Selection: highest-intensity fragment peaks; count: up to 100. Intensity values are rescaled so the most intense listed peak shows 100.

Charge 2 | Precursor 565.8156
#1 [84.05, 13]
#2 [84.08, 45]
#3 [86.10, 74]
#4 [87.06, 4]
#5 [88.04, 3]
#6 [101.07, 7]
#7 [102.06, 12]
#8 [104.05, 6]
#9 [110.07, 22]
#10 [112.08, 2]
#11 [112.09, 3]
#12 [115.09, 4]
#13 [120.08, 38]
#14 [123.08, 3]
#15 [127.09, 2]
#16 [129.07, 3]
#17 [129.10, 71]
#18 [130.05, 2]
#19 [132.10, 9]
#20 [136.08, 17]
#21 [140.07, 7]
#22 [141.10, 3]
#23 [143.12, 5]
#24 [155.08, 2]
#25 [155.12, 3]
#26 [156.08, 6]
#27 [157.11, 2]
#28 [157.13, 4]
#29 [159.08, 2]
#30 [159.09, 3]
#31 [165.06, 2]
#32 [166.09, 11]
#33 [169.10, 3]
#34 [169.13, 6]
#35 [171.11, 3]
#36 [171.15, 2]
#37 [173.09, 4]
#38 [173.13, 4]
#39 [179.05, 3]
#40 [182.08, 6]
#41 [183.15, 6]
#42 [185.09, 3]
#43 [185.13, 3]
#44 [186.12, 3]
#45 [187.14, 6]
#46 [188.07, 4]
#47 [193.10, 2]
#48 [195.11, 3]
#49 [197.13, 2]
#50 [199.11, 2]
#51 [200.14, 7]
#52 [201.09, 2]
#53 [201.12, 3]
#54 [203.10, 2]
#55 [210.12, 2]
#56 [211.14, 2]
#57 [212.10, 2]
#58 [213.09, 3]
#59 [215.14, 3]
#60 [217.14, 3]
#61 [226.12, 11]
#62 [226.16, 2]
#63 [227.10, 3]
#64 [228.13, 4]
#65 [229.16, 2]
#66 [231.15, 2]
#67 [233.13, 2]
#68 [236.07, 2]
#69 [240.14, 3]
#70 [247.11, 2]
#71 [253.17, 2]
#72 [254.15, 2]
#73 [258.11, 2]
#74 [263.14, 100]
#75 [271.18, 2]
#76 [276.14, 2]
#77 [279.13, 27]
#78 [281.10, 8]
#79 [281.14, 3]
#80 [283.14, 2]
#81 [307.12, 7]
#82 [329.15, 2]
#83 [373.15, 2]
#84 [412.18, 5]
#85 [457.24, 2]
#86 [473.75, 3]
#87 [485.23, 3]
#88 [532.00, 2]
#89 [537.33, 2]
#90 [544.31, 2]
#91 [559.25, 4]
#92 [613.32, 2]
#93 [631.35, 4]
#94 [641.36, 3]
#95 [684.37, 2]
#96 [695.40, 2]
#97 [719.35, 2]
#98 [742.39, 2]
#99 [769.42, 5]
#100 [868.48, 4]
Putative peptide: AKAIAGEAGVPF (98%)
Share of listed intensity explained: 44%; Cleavages seen: 5 of 11; From protein: ATP-dependent zinc metalloprotease FtsH (ftsH, A0A0K2GB75); Organism: Nitrospira moscoviensis; Residues the ladder does not order: A1-K2, I4-G9
Labelled peaks: 84.05 imm(E-H2O), 84.08 imm(K-NH3), 86.10 imm(L/I), 102.06 imm(E), 120.08 imm(F), 166.09 y1, 200.14 b2, 228.13 AGV internal, 253.17 b3-H2O, 254.15 b3-NH3, 258.11 AGE internal, 263.14 y2, 271.18 b3, 329.15 AGEA internal, 769.42 b9

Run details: The sample was prepared from Nitrospira moscoviensis. Sample conditions: strain: M-1; genome: NZ_CP011801.1; material: cells; medium: NOB mineral salts medium with nitrite; setting: membrane bioreactor, steady state; extract: membrane protein fraction (DDM solubilised). The protein sample was treated with chymotrypsin for digestion. Data were collected on Q Exactive.